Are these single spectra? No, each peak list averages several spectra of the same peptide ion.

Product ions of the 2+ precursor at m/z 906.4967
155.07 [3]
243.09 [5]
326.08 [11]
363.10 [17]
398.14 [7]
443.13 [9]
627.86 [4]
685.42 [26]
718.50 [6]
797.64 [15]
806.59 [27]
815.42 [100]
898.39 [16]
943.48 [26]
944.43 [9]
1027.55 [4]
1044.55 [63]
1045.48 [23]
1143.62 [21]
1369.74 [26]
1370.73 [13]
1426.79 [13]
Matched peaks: [(815.42, "y7"), (1044.55, "y9"), (806.59, "y15^2+"), (685.42, "y12^2+"), (943.48, "y8"), (1369.74, "y12"), (1045.48, "y9 iso1"), (1143.62, "y10"), (363.10, "y3"), (898.39, "p-NH3^2+"), (797.64, "y15-H2O^2+"), (1426.79, "y13"), (1370.73, "y12 iso1"), (443.13, "b5"), (944.43, "y8 iso1"), (718.50, "y6"), (1027.55, "y9-NH3"), (627.86, "y11-H2O^2+")]
Top candidate: SLANGPEVTKPLLETSR, probability 0.99
PTMs: none; Calculated monoisotopic mass: 1810.9789 Da; Matched intensity: 94%; Residues the ladder does not order: S1-L2, A3-N4, P6-E7, L12-E14, T15-R17

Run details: The sample was prepared from Zea mays. Ions fragmented via HCD. The fragment scans are low resolution (about ±0.5 m/z).